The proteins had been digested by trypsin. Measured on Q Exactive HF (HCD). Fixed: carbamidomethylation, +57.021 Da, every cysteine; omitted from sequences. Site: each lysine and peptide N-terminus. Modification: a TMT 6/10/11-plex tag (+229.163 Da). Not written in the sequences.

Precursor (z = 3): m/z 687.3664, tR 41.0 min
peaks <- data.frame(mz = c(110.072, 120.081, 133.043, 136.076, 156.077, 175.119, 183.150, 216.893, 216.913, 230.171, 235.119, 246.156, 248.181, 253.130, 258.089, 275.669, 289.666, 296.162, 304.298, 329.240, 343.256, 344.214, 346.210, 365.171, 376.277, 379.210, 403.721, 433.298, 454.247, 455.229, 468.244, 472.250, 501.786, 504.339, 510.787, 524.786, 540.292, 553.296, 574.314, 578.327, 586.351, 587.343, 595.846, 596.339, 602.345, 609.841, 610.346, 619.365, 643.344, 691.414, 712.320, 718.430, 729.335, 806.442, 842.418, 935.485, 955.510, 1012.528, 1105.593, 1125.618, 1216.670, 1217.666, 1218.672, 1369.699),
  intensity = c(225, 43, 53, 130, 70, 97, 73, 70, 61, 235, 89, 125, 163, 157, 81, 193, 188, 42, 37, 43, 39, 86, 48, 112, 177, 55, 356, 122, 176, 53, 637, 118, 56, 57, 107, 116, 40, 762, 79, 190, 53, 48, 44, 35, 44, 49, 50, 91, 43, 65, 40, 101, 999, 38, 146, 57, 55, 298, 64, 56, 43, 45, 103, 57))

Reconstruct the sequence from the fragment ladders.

Neutral precursor mass: 2059.077 Da, from m/z 687.3664 at charge 3+.

Starting from water plus a proton (19.018), the y series reads from the C-terminus:
y1 175.119: +156.101 = R
y2 246.156: +71.037 = A
y4 472.250: +226.094 = a gap that may be E + P (this step gives no order)
y6 729.335: +257.085 = a gap that may be C(+57.02) + P, or E + Q (this step gives no order)
y7 842.418: +113.083 = L/I
y8 955.510: +113.092 = L/I
y9 1012.528: +57.018 = G
y10 1125.618: +113.090 = L/I
y12 1369.699: +244.081 = a gap that may be D + E, or M(+15.99) + P (this step gives no order)
The last y ion falls 690.39 short of MH+, which corresponds to a gap of unknown composition

b ions in order from the N-terminus, measured from a proton (1.007):
b1 344.214: +343.207 = N with the terminal +229.16
b3 578.327: +234.113 = a gap that may be A + Y, or F + S, or H + P (this step gives no order)
b4 691.414: +113.087 = L/I
b5 806.442: +115.028 = D
b6 935.485: +129.043 = E
b8 1105.593: +170.108 = a gap that may be A + V, or G + L/I (this step gives no order)
b9 1218.672: +113.079 = L/I

Partial sequence: N<234.113>LDELGLL<257.085><226.094>AR. Each L may be isoleucine.

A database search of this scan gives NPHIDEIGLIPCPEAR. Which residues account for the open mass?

PH weighs 234.112, for the gap of 234.113.
PC(cam) weighs 257.083, for the gap of 257.085.
PE weighs 226.095, for the gap of 226.094.
Its calculated mass is 2059.072 Da, and the precursor gives 2059.077.

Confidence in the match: high, 99%
Annotated peaks: 729.335 (y6) | 553.296 (b8^2+) | 468.244 (b6^2+) | 403.721 (b5^2+) | 1012.528 (y9) | 230.171 (tag ion) | 110.072 (Imm-H) | 578.327 (b3) | 289.666 (b3^2+) | 454.247 (y4-18) | 842.418 (y7) | 246.156 (y2) | 472.250 (y4) | 524.786 (b7^2+) | 365.171 (y6^2+) | 1218.672 (b9) | 175.119 (y1) | 235.119 (int PH) | 344.214 (b1) | 691.414 (b4) | 1105.593 (b8) | 1369.699 (y12) | 935.485 (b6) | 1125.618 (y10) | 955.510 (y8) | 133.043 (Imm-C(cam)) | 455.229 (y4-17) | 610.346 (b9^2+ iso1) | 609.841 (b9^2+) | 346.210 (b4^2+) | 712.320 (y6-17) | 806.442 (b5)